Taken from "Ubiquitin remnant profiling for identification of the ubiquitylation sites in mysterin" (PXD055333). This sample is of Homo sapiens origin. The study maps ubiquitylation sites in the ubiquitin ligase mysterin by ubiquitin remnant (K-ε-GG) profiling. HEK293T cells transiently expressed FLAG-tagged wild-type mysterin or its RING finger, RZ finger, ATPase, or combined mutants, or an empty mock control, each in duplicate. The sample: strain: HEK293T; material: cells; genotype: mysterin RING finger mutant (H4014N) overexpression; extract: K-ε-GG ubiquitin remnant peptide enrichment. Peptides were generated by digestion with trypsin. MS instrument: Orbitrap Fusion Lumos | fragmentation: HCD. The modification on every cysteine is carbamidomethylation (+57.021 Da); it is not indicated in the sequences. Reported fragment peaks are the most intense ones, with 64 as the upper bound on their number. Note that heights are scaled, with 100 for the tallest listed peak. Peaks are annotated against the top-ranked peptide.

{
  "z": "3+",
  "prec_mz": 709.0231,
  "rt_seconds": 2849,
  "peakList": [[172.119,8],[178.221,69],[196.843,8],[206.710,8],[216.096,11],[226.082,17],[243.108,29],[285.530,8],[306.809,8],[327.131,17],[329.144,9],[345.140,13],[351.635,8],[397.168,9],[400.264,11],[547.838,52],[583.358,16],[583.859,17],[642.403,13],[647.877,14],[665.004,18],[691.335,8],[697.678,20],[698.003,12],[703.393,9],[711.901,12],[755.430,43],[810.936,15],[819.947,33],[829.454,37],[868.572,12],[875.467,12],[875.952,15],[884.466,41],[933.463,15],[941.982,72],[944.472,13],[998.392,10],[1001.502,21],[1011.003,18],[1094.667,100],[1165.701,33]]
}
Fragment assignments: 400.264 is y3, 642.403 is y4, 868.572 is y6, 1094.667 is y8, 547.838 is y8^2+, 1165.701 is y9, 583.358 is y9^2+, 647.877 is y10^2+, 711.901 is y11^2+, 755.430 is y12^2+, 819.947 is y13^2+, 884.466 is y14^2+, 941.982 is y15^2+, 243.108 is b2, 703.393 is y11-NH3^2+, 810.936 is y13-H2O^2+, 875.467 is y14-H2O^2+, 875.952 is y14-NH3^2+, 933.463 is y15-NH3^2+, 226.082 is b2-NH3, 216.096 is internal SQ, 327.131 is internal ESQ-H2O, 329.144 is internal QEA, 345.140 is internal ESQ, 583.859 is y9^2+ 13C
Putative peptide: NQDEESQEAPELLK[GG]RPK
Match probability: 75%
Alternatives: NQDEESQEAPELLKRPK[GG] (25%)
Same sequence; the site is what is uncertain.
Source protein: ATP-binding cassette sub-family F member 1 (ABCF1, Q8NE71) | Location: 590-606 | Observed mass: 2124.047 Da